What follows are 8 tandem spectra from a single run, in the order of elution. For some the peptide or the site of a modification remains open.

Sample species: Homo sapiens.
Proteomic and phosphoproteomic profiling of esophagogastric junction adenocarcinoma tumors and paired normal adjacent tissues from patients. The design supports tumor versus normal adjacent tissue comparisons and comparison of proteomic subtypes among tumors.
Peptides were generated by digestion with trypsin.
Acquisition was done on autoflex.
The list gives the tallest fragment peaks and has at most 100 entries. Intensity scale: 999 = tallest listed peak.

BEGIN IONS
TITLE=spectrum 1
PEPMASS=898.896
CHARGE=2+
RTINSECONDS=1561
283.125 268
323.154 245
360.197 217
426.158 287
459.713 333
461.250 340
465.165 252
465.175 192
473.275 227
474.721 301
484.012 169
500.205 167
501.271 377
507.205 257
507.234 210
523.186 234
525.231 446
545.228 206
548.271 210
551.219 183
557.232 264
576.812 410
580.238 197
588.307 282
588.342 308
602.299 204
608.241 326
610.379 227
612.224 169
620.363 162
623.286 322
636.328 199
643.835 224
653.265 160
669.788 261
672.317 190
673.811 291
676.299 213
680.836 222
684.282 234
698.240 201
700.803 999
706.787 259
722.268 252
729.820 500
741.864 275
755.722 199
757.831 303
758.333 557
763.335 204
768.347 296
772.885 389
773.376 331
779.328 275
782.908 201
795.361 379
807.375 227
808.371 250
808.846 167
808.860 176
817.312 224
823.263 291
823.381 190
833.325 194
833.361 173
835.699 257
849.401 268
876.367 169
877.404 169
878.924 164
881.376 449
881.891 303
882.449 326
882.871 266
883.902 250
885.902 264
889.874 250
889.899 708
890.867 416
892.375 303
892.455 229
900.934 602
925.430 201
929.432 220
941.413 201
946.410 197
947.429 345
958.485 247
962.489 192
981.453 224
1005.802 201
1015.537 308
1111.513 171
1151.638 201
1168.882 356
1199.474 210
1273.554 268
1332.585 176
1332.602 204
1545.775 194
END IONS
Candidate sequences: {"WYDYSTGTSSTSTGQR": "high"}
Formula: C76H109N21O30; Calculated mass: 1795.7649 Da; Protein match: Probable maltase-glucoamylase 2 (MGAM2, Q2M2H8); Location: 1636-1651; Protein's organism: Homo sapiens
Annotation:
- y3, 360.197
- y4, 461.250
- b3, 465.175
- y5, 548.271
- y8, 823.381
- precursor-H2O^2, 889.874
- y10, 981.453
- y13, 1332.602

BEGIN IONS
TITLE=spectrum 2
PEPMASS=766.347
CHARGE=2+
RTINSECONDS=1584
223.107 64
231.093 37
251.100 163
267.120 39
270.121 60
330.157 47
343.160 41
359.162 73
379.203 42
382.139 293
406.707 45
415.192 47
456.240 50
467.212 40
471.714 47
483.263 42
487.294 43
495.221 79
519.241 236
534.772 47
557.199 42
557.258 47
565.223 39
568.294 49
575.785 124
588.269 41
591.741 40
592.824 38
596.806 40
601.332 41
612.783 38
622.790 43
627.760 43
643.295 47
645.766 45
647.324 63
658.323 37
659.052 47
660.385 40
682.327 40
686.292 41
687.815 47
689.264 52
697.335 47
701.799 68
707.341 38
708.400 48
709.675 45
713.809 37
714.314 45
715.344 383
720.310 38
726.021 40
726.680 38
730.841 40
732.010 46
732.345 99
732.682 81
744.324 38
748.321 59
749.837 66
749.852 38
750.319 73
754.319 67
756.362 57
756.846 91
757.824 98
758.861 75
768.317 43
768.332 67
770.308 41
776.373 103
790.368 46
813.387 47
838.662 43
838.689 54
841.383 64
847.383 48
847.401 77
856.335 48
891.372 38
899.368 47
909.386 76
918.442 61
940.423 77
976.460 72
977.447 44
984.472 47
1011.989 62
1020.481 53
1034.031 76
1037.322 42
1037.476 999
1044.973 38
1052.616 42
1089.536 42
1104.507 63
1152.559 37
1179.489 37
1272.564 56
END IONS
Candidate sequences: {"SYMIPENEFHHK": "very high"}
Formula: C69H98N18O20S; Calculated mass: 1530.6925 Da; Protein match: THO complex subunit 2 (THOC2, Q8NI27); Location: 1178-1189; Protein's organism: Homo sapiens
Annotation:
- a2, 223.107
- b2, 251.100
- b3, 382.139
- b4, 495.221
- y8^2, 519.241
- y4, 568.294
- y9^2, 575.785
- y5, 697.335
- y11-NH3^2, 714.314
- precursor-NH3^2, 757.824
- y7, 940.423
- y8, 1037.476
Another precursor seems to contribute: LDEAQEAEC(cam)QALR, charge 2, m/z 766.85; its peaks: y4 487.294, y5 647.324, b6 686.292, y7 847.401, y9 1104.507

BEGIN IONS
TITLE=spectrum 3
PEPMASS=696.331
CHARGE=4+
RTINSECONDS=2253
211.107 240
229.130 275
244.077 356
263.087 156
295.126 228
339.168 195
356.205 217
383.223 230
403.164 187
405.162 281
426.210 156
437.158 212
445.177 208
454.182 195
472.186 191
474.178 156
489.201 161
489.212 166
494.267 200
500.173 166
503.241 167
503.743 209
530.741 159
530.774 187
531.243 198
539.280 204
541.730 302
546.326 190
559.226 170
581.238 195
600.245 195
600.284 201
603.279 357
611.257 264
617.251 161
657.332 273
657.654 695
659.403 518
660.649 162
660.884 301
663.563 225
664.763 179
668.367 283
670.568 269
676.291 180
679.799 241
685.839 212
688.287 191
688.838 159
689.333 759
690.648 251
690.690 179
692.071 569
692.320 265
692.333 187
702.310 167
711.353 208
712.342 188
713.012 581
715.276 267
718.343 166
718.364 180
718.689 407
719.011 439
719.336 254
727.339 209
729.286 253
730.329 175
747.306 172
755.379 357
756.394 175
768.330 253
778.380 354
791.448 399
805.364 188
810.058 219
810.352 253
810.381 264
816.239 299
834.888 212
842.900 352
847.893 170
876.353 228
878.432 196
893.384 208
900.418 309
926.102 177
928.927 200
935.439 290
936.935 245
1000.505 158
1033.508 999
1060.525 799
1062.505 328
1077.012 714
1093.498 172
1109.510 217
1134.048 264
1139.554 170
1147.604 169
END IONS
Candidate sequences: {"LNEC(cam)ISPVANEMNHLPAHSHDLQR": "high"}
Formula: C116H184N38O38S2; Calculated mass: 2781.3075 Da; Protein match: Nuclear autoantigen Sp-100 (SP100, P23497); Location: 13-36; Protein's organism: Homo sapiens
Annotation:
- b2-NH3, 211.107
- b3-H2O, 339.168
- internal EC(cam)I, 403.164
- b4-NH3, 500.173
- y9^2, 530.774
- y15^3, 600.284
- y18^3, 689.333
- precursor-NH3^4, 692.071
- precursor-NH3^4 M+1, 692.320
- y19^3, 718.343
- y6, 755.379
- y13^2, 778.380
- b14^2, 805.364
- y14^2, 842.900
- y16^2, 935.439
- b17-H2O^2, 936.935
- y18^2, 1033.508
- y9, 1060.525
- y19^2, 1077.012

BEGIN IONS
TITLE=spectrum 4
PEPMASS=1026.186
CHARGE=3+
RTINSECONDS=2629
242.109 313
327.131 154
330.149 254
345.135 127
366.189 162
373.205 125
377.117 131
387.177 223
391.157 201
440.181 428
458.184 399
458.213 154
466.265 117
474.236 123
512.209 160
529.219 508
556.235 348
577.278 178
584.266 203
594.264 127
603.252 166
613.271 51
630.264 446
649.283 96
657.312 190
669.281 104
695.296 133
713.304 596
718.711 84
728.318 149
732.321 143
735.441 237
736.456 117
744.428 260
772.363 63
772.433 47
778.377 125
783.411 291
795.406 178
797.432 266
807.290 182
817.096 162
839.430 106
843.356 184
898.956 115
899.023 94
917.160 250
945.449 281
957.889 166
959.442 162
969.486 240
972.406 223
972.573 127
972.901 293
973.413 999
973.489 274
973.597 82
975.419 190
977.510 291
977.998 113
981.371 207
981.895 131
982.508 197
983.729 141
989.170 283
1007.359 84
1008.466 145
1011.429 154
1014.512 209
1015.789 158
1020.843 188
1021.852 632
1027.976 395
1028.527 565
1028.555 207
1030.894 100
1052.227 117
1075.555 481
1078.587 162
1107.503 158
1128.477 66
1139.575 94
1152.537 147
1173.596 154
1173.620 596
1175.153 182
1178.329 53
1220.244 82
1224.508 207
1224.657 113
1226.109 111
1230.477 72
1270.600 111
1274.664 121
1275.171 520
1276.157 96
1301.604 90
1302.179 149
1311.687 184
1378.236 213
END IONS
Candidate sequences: {"(ac)-AAGSEATTPVIVAAGAGGEEGEHVKPFKPEK": "high"}
Formula: C135H214N36O46; Calculated mass: 3075.5513 Da; Protein match: HSPB1-associated protein 1 (HSPBAP1, Q96EW2); Location: 2-32; Protein's organism: Homo sapiens
Annotation:
- b3, 242.109
- internal AGSE, 345.135
- y3, 373.205
- b5-H2O, 440.181
- b5, 458.184
- b6, 529.219
- b7, 630.264
- b8-H2O, 713.304
- y19^2, 969.486
- y8, 972.573
- y21^2, 1075.555
- b12, 1139.575
- y23^2, 1173.620
- y25^2, 1274.664

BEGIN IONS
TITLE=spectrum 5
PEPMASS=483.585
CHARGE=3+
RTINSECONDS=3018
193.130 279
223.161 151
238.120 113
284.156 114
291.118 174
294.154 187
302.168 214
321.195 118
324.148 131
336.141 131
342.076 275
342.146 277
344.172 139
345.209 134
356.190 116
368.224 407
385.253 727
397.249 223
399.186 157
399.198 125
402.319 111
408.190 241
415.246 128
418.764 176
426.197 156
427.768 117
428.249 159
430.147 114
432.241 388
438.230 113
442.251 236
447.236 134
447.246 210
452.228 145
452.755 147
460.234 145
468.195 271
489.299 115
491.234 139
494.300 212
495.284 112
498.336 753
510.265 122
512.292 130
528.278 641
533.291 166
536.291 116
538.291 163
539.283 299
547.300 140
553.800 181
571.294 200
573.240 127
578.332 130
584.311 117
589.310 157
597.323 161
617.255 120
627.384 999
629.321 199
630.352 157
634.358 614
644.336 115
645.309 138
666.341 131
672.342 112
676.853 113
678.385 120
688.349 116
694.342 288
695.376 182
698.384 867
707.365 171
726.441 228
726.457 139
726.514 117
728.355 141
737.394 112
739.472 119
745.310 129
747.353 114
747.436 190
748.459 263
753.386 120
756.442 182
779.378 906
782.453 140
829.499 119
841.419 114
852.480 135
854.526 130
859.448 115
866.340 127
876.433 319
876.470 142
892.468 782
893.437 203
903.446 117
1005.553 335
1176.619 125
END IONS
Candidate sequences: {"PSASTLLNHSFFK": "high"}
Formula: C67H101N17O19; Calculated mass: 1447.7460 Da
Annotation:
- b3-H2O, 238.120
- b5-H2O, 426.197
- y7-NH3^2, 438.230
- y4-H2O, 510.265
- y4, 528.278
- b6-H2O, 539.283
- y9^2, 553.800
- y10^2, 597.323
- y6, 779.378
- y7, 892.468
- y8, 1005.553
- y10-NH3, 1176.619

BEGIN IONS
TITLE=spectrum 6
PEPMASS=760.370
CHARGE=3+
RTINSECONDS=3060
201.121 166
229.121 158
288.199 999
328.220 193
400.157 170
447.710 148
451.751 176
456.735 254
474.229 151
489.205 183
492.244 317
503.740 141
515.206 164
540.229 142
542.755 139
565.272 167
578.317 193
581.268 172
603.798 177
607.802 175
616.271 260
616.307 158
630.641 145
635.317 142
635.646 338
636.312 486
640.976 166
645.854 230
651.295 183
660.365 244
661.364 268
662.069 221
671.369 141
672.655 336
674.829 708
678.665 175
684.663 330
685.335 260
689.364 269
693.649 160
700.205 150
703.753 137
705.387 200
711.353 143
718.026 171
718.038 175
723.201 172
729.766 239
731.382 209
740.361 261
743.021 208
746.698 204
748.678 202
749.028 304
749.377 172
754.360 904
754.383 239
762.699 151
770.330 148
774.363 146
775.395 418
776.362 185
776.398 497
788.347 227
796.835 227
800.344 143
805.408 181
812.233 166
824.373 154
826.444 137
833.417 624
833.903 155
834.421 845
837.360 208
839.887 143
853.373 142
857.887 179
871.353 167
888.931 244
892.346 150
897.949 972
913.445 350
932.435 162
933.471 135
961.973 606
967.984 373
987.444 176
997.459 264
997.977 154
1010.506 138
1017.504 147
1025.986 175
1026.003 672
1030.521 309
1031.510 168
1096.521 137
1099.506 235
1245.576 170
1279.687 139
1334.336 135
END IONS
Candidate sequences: {"EVEQQGFLHLGEHDGSLDLR": "high"}
Formula: C98H151N29O34; Calculated mass: 2278.0978 Da; Protein match: Transmembrane channel-like protein 5 (TMC5, Q6UXY8); Location: 975-994; Protein's organism: Homo sapiens
Annotation:
- a2, 201.121
- b2, 229.121
- y2, 288.199
- y8^2, 456.735
- y6, 660.365
- y12^2, 674.829
- y13^2, 731.382
- precursor-H2O^3, 754.360
- y7, 775.395
- b7-H2O, 800.344
- y15^2, 833.417
- y16-NH3^2, 888.931
- b8-H2O, 913.445
- b18-H2O^2, 987.444
- y18-NH3^2, 1017.504
- y18^2, 1026.003

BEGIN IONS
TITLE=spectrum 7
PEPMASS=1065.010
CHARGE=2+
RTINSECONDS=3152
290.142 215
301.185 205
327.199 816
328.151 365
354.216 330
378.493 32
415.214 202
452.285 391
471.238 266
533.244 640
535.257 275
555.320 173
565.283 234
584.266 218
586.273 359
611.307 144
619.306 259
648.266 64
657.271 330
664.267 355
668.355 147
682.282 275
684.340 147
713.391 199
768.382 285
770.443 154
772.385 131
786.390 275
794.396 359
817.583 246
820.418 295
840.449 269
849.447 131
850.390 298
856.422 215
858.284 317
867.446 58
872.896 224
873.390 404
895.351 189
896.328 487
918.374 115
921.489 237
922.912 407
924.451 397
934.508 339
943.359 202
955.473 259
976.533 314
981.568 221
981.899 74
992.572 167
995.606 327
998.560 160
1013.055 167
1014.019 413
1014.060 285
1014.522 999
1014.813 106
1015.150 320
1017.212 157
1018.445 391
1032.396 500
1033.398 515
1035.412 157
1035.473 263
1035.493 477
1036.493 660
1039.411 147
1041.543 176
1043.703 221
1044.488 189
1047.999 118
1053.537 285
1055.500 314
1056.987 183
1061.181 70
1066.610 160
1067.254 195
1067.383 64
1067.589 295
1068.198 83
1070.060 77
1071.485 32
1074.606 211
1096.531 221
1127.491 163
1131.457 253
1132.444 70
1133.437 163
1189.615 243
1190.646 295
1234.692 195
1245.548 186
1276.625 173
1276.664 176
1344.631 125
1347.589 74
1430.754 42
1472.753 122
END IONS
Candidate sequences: {"AITVENASVLVHC(cam)SDGWDR": "high"}
Formula: C90H141N27O31S; Calculated mass: 2128.0008 Da; Protein match: Phosphatidylinositol-3,5-bisphosphate 3-phosphatase MTMR6 (MTMR6, Q9Y217); Location: 324-342; Protein's organism: Homo sapiens
Annotation:
- y2, 290.142
- y4, 533.244
- b6-NH3, 611.307
- y5, 648.266
- b8-H2O, 768.382
- b8, 786.390
- b9-H2O, 867.446
- y15^2, 872.896
- y15^2 M+1, 873.390
- y7, 895.351
- b10, 998.560
- y8, 1032.396
- y8 M+1, 1033.398
- y9, 1131.457
- b12, 1234.692

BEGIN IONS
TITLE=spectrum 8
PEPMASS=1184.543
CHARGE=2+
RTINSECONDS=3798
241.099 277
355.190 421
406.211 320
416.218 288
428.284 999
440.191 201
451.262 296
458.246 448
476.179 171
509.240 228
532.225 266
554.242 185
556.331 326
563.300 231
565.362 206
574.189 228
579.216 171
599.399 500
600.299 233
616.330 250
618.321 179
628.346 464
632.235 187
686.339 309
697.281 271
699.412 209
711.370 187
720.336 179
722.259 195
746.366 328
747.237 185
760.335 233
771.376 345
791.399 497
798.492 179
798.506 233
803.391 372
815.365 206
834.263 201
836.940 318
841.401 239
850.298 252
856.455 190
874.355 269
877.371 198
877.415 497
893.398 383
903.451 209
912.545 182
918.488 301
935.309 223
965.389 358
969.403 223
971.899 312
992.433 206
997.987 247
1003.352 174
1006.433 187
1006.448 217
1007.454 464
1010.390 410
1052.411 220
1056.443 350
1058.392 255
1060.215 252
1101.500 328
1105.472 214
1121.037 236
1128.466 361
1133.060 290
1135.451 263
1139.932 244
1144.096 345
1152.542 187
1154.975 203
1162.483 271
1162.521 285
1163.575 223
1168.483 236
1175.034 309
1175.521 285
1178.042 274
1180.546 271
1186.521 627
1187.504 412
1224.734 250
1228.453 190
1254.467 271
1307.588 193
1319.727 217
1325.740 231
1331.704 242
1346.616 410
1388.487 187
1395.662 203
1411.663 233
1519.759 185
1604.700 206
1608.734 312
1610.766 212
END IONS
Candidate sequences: {"QDMEQAM(ox)TSSEMANSLGLPALK": "moderate", "QDMEQAMTSSEM(ox)ANSLGLPALK": "very low", "QDM(ox)EQAMTSSEMANSLGLPALK": "very low"}
Protein match: ADP-ribosylation factor-like protein 1 (ARL1, P40616); Location: 128-149; Protein's organism: Homo sapiens
Annotation (first sequence):
- y4, 428.284
- b5, 632.235
- y8, 798.506
- b7, 850.298
- y9, 912.545
- precursor-CH4SO^2, 1152.542
- precursor-H2O^2, 1175.521
- b11, 1254.467